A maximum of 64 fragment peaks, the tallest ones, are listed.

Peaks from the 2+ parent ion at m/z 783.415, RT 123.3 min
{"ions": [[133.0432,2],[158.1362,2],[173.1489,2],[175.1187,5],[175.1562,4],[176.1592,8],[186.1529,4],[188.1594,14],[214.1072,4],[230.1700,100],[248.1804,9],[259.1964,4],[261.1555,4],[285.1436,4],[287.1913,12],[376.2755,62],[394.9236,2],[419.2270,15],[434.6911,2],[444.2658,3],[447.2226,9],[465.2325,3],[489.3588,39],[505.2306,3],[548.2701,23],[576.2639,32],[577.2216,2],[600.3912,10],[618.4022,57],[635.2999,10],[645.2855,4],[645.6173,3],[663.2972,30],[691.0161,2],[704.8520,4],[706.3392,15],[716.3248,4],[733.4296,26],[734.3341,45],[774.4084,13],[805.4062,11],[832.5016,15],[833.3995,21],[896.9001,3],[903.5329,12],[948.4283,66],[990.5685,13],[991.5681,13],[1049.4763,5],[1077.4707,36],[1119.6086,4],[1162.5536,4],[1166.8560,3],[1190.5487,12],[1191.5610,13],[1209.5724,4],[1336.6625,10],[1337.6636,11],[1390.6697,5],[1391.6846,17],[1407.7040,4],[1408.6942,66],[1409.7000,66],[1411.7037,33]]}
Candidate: (tmt)-GC(cam)ESAVDELK(tmt) (confident)
Intensity explained: 70%; Bonds covered: 9 of 9; Organism: Homo sapiens; Observed mass: 1564.815 Da; Order taken from the database: none
Marked peaks:
* 133.04 = C(cam) immonium
* 230.17 = cleaved tag
* 259.20 = a1
* 287.19 = b1
* 376.28 = y1
* 419.23 = a2
* 447.22 = b2
* 489.36 = y2
* 548.27 = a3
* 576.26 = b3
* 600.39 = y3-H2O
* 618.40 = y3
* 635.30 = a4
* 645.29 = b4-H2O
* 663.30 = b4
* 706.34 = a5
* 716.32 = b5-H2O
* 733.43 = y4
* 734.33 = b5
* 774.41 = p-H2O^2
* 805.41 = a6
* 832.50 = y5
* 833.40 = b6
* 903.53 = y6
* 948.43 = b7
* 990.57 = y7
* 991.57 = y7 iso1
* 1049.48 = a8
* 1077.47 = b8
* 1119.61 = y8
* 1162.55 = a9
* 1190.55 = b9
* 1191.56 = b9 iso1

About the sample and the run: The sample is from Homo sapiens. Experimental condition: material: lung tissue; clinical group: never-smoker lung adenocarcinoma without EGFR or ALK alteration; extract: tryptic peptides, high-pH reversed-phase fraction, global proteome; fraction: 17. Peptides were produced with trypsin as the protease. Tandem mass spectra were obtained on Q Exactive by means of HCD fragmentation.